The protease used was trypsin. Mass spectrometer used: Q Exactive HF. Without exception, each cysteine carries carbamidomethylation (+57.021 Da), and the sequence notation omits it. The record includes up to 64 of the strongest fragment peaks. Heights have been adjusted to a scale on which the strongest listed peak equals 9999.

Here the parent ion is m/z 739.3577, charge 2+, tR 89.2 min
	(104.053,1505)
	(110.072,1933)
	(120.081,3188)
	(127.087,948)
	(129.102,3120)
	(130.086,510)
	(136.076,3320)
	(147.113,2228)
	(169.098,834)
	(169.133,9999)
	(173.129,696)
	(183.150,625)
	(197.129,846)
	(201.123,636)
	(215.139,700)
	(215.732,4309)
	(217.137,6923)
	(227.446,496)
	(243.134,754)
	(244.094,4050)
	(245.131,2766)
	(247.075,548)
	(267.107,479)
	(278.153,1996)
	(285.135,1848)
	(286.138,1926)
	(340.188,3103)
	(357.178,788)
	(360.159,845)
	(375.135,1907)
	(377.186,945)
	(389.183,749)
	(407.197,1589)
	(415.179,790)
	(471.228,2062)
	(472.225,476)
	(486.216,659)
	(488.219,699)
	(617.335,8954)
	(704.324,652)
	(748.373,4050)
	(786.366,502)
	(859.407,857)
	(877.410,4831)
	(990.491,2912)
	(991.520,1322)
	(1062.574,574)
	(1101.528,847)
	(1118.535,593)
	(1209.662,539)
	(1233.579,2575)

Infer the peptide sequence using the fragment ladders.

A neutral mass of 1476.701 Da follows from the precursor at m/z 739.3577 with charge 2+.

y series, C-terminal end first, starting from the mass of water plus a proton (19.018):
y1 147.113: +128.095 = K
y2 278.153: +131.040 = M
y3 407.197: +129.044 = E
y5 617.335: +210.138 = possibly L/I + P (order not shown)
y6 748.373: +131.038 = M
y7 877.410: +129.037 = E
y8 990.491: +113.081 = L/I
y10 1233.579: +243.088 = possibly D + Q, or E + N, or G + W (order not shown)
The gap from the last y ion to the whole peptide (MH+) is 244.13, which corresponds to possibly F + P, or L/I + M (order not shown)

b ions read from the N-terminal end; the starting point is a proton (1.007):
b2 245.131: +244.124 = possibly F + P, or L/I + M (order not shown)
b3 360.159: +115.028 = D
b4 488.219: +128.060 = Q

So far the sequence reads [244.124]DQLEM[210.138]EMK, with masses in place of the unread parts. I and L are not distinguished.

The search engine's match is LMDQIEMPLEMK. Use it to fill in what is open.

The gap of 244.124 is LM, calculated 244.125.
The gap of 210.138 is PL, calculated 210.137.
The peptide's calculated mass is 1476.703 Da.

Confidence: confident
Fragment annotation: 617.335 y5, 217.137 a2, 877.410 y7, 244.094 internal DQ, 748.373 y6, 129.102 y1-H2O, 340.188 internal PLE, 990.491 y8, 245.131 b2, 1233.579 y10, 147.113 y1, 471.228 internal IEMP, 278.153 y2, 375.135 internal MDQ, 407.197 y3, 104.053 Imm-M, 859.407 y7-H2O, 1101.528 y9-NH3, 360.159 b3, 357.178 internal DQI, 243.134 internal IE, 389.183 y3-H2O, 215.139 internal IE-CO, 488.219 b4, 486.216 internal DQIE, 247.075 internal MD, 130.086 y1-NH3